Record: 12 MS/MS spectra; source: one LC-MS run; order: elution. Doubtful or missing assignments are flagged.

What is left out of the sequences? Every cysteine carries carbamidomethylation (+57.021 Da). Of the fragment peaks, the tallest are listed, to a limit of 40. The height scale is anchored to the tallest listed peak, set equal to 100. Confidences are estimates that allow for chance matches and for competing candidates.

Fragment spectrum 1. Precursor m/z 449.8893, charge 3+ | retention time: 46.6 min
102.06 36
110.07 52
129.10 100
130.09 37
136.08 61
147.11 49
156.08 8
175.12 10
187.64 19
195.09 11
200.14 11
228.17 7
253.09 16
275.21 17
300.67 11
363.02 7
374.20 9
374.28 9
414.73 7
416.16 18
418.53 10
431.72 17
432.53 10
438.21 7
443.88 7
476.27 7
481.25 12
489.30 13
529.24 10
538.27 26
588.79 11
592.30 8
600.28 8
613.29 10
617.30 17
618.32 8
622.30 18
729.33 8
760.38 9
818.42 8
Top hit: NGTNVDRDSLEK
Confidence: confident
Other contenders: n/a
Assignments:
102.06,imm. E
129.10,y1-H2O
130.09,y1-NH3
147.11,y1
374.20,y6(2+)
431.72,y7(2+)
443.88,precursor-H2O(3+)
476.27,y4
481.25,y8(2+)
538.27,y9(2+)
588.79,y10(2+)
617.30,y11(2+)

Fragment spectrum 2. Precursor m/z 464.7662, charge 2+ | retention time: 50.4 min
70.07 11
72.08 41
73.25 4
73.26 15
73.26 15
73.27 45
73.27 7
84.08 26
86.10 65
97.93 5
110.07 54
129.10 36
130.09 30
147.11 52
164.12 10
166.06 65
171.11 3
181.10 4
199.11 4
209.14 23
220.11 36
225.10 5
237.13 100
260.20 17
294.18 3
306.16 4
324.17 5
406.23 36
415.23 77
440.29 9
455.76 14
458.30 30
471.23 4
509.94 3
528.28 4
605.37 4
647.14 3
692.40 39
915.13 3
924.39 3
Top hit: VHSFPTIK
Confidence: confident
Other contenders: n/a
Assignments:
70.07,imm. P
72.08,imm. V
84.08,imm. K-NH3
86.10,imm. L/I
110.07,imm. H
129.10,y1-H2O
130.09,y1-NH3
147.11,y1
171.11,internal-PT-CO
181.10,internal-PT-H2O
199.11,internal-PT
209.14,a2
225.10,internal-HS
237.13,b2
260.20,y2
294.18,y5-H2O(2+)
306.16,b3-H2O
324.17,b3
406.23,y7-H2O(2+)
415.23,y7(2+)
440.29,y4-H2O
455.76,precursor-H2O(2+)
458.30,y4
471.23,b4
605.37,y5
692.40,y6

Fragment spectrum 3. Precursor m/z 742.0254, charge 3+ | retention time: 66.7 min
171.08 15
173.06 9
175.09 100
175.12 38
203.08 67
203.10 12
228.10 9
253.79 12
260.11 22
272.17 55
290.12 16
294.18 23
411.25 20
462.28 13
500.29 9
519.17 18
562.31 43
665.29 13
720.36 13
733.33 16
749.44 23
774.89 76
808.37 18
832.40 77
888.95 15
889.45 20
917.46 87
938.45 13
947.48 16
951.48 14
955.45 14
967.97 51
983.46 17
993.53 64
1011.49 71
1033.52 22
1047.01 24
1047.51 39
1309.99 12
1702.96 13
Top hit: MASTGIDGYRPQHGSCVIFK
Confidence: confident
Other contenders: n/a
Assignments:
173.06,internal-DG
175.09,a2
203.08,b2
260.11,internal-CV
290.12,b3
294.18,y2
774.89,y13(2+)
832.40,y14(2+)
888.95,y15(2+)
889.45,y15(2+) isotope
917.46,y16(2+)
947.48,y8
967.97,y17(2+)
1011.49,y18(2+)
1047.01,y19(2+)
1047.51,y19(2+) isotope

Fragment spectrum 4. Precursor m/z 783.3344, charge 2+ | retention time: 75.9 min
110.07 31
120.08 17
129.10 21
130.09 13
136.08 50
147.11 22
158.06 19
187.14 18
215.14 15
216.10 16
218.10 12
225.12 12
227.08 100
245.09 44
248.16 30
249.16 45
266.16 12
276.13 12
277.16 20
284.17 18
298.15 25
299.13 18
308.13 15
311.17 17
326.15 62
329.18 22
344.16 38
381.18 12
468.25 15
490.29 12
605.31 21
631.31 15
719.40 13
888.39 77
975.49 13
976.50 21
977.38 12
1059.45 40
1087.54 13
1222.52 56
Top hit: [Acetyl]-SLSCVCFNHEDR
Confidence: possible
Other contenders: n/a
Assignments:
110.07,imm. H
120.08,imm. F
215.14,a2
225.12,b2-H2O
977.38,y7
1059.45,y8-NH3

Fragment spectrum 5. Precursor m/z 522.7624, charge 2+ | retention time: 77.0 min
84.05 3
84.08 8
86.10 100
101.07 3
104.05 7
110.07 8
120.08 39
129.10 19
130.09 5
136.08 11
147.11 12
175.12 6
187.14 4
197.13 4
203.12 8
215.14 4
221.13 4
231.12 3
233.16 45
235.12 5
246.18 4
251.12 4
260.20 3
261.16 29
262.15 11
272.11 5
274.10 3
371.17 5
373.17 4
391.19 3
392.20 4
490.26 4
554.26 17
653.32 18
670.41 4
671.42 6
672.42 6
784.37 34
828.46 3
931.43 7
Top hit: IFMVYESR
Confidence: confident
Other contenders: n/a
Assignments:
84.05,imm. E-H2O
86.10,imm. L/I
104.05,imm. M
120.08,imm. F
136.08,imm. Y
175.12,y1
203.12,internal-MV-CO
231.12,internal-MV
233.16,a2
261.16,b2
262.15,y2
391.19,y3
392.20,b3
554.26,y4
653.32,y5
784.37,y6
931.43,y7

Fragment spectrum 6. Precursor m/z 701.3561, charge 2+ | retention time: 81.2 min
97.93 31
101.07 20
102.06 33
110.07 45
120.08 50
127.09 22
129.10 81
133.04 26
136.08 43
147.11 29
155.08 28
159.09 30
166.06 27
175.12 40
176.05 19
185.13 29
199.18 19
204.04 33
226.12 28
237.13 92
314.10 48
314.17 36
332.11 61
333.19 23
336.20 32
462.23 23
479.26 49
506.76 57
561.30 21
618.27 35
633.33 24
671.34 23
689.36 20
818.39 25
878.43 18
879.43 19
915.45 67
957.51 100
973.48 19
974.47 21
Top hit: ESDLPGAVMQINK
Confidence: probable
Other contenders: n/a
Assignments:
101.07,imm. Q
102.06,a1
129.10,y1-H2O
147.11,y1
226.12,internal-PGA
314.10,b3-H2O
332.11,b3
479.26,y9(2+)
633.33,y5
957.51,y9

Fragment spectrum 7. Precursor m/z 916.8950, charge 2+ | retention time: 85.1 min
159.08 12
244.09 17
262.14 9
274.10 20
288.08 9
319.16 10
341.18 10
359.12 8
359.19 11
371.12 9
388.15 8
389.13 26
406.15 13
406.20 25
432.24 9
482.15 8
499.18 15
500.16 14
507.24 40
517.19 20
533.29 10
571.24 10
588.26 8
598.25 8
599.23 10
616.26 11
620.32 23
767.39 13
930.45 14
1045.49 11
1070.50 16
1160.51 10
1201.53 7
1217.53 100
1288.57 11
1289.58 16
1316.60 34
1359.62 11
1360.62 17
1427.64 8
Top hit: TGDDQVGDDYFLTSGDK
Confidence: confident
Other contenders: n/a
Assignments:
159.08,b2
244.09,internal-DQ
262.14,y2
274.10,b3
288.08,internal-GDD
319.16,y3
359.12,internal-DDQ
371.12,b4-H2O
389.13,b4
499.18,b5-H2O
500.16,b5-NH3
507.24,y5
517.19,b5
588.26,a6
598.25,b6-H2O
599.23,b6-NH3
616.26,b6
620.32,y6
767.39,y7
930.45,y8
1045.49,y9
1160.51,y10
1217.53,y11
1316.60,y12
1427.64,y13-NH3
Looks chimeric with: ISTGIASMGTSEYTGLDK [z=2] - b4 359.19, y4 432.24, y5 533.29, y10 1070.50, y11 1201.53, y12 1288.57, y13 1359.62

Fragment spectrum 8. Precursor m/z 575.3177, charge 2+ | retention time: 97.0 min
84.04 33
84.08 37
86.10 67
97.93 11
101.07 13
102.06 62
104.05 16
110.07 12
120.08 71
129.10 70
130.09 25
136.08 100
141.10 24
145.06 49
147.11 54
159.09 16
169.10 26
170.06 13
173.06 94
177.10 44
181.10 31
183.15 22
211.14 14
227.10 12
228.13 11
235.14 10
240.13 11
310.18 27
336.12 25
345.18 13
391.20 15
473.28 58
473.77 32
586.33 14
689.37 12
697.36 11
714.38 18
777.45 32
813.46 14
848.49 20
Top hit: GFPAAEAVFLK
Confidence: probable
Other contenders: n/a
Assignments:
84.04,imm. E-H2O
84.08,imm. K-NH3
86.10,imm. L/I
102.06,imm. E
120.08,imm. F
129.10,y1-H2O
130.09,y1-NH3
147.11,y1
177.10,a2
240.13,internal-PAA
473.28,y9(2+)
777.45,y7
848.49,y8

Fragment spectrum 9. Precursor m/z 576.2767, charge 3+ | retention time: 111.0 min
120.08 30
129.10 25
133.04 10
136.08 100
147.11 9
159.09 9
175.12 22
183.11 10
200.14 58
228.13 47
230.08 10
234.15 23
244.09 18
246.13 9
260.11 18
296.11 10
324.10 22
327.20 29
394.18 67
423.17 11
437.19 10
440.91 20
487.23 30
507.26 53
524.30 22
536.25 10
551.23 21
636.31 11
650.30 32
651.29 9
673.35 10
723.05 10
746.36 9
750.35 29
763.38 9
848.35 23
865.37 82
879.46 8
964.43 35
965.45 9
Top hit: NLVCYLVDNELCSK
Confidence: confident
Other contenders: n/a
Assignments:
129.10,y1-H2O
133.04,imm. C(cam)
136.08,imm. Y
147.11,y1
200.14,a2
228.13,b2
230.08,internal-DN
234.15,y2
244.09,internal-NE
260.11,internal-VC
296.11,internal-CY-CO
324.10,internal-CY
327.20,b3
394.18,y3
423.17,internal-VCY
437.19,internal-CYL
487.23,b4
507.26,y4
536.25,internal-LVCY
636.31,y5
650.30,b5
746.36,b6-NH3
750.35,y6
763.38,b6
848.35,y7-NH3
865.37,y7
964.43,y8

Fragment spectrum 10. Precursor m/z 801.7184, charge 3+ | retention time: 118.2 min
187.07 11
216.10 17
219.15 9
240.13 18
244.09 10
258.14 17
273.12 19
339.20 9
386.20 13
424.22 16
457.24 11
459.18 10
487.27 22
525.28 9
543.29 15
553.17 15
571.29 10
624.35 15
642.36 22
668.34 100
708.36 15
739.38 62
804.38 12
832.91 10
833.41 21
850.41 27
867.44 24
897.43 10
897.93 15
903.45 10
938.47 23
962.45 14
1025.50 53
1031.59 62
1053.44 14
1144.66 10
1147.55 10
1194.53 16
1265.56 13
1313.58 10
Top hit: VGTVWVNCYDALSAQAPFGGYK
Confidence: confident
Other contenders: n/a
Assignments:
187.07,internal-DA
240.13,b3-H2O
258.14,b3
339.20,b4-H2O
424.22,y4
525.28,b5-H2O
543.29,b5
553.17,internal-NCYD
571.29,y5
624.35,b6-H2O
642.36,b6
668.34,y6
739.38,y7
850.41,y8-NH3
867.44,y8
938.47,y9
1025.50,y10
1194.53,b10
1265.56,b11

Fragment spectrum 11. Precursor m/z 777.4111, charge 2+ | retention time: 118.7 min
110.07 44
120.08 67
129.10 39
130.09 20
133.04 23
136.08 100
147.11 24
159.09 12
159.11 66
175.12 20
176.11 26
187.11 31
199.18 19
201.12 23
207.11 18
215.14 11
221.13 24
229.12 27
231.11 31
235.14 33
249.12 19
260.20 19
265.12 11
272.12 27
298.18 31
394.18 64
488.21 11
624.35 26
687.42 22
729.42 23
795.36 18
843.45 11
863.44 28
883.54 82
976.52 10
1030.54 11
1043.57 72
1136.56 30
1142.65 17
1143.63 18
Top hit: FTYVCPVWLQIK
Confidence: confident
Other contenders: n/a
Assignments:
120.08,imm. F
129.10,y1-H2O
130.09,y1-NH3
133.04,imm. C(cam)
136.08,imm. Y
147.11,y1
159.09,imm. W
221.13,a2
231.11,b2-H2O
249.12,b2
260.20,y2
265.12,internal-TY
394.18,b3-H2O
624.35,internal-PVWLQ
687.42,y5
883.54,y7
1043.57,y8
1142.65,y9

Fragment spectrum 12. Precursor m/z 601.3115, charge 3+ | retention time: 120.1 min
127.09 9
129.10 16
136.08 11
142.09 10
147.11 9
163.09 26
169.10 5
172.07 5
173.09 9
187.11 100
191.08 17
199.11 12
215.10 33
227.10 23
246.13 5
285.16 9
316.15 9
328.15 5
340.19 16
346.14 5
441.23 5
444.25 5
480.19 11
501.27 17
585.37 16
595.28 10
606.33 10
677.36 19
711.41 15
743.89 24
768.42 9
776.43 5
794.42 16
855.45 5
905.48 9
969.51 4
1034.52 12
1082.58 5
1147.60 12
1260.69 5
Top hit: DVTPEILEEVAAEMKK
Confidence: confident
Other contenders: n/a
Assignments:
129.10,y1-H2O
147.11,y1
187.11,a2
199.11,internal-TP
215.10,b2
227.10,internal-PE
316.15,b3
328.15,internal-TPE
340.19,internal-PEI
441.23,internal-TPEI
606.33,y5
677.36,y6
743.89,y13(2+)
776.43,y7
794.42,y14(2+)
905.48,y8
1034.52,y9
1147.60,y10
1260.69,y11

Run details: Sample organism: Nematostella vectensis. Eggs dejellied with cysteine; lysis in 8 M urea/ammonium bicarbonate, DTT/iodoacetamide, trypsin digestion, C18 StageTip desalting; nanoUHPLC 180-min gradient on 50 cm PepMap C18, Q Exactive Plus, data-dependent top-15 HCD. The proteins were cleaved with trypsin. Fragmentation technique: HCD.